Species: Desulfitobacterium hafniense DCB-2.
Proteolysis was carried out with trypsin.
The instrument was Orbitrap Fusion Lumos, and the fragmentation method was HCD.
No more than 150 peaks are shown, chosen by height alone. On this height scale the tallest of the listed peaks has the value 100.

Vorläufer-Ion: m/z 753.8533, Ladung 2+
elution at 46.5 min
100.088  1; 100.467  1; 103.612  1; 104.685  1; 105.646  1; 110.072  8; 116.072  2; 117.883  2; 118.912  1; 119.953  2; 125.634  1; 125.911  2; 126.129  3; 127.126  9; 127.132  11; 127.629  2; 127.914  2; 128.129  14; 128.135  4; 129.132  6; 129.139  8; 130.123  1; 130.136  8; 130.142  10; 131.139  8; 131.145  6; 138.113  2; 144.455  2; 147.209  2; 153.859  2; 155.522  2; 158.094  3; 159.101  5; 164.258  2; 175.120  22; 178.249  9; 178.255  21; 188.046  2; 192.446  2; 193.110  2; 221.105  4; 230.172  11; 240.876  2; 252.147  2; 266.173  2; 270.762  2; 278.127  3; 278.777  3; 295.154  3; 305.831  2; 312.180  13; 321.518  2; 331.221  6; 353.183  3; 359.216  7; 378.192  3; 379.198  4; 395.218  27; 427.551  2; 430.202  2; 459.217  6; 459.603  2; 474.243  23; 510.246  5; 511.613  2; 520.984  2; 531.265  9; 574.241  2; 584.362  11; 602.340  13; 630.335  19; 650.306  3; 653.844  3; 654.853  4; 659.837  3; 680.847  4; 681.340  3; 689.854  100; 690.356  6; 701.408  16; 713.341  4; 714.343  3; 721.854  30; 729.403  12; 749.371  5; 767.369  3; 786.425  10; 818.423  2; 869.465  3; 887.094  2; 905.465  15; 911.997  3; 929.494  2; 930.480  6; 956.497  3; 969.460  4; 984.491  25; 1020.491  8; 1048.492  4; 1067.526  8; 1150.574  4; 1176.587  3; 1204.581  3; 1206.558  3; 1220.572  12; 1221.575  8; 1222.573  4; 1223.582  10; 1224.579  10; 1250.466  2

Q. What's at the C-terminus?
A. Arginine [R].

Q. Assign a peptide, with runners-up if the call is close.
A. (+229.16)-EDGVVGM(+15.99)DM(+15.99)HR [99%]

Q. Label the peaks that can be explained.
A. 721.854 precursor-CH4SO++, 395.218 y3-CH4SO, 984.491 b8-CH4SO, 474.243 b2, 175.120 y1, 630.335 b4, 701.408 a5, 128.129 reporter, 312.180 y2, 602.340 a4, 729.403 b5, 230.172 intact tag, 127.132 reporter, 130.142 reporter, 786.425 b6, 127.126 reporter, 531.265 b3, 110.072 immonium H, 1020.491 a8, 129.139 reporter, 130.136 reporter, 131.139 reporter, 359.216 b1, 331.221 a1, 131.145 reporter, 459.217 y3, 129.132 reporter, 510.246 y4-CH4SO, 969.460 y9-CH4SO, 128.135 reporter, 1048.492 b8, 158.094 y1-NH3, 126.129 reporter, 295.154 y2-NH3, 869.465 b7-CH4SO, 574.241 y4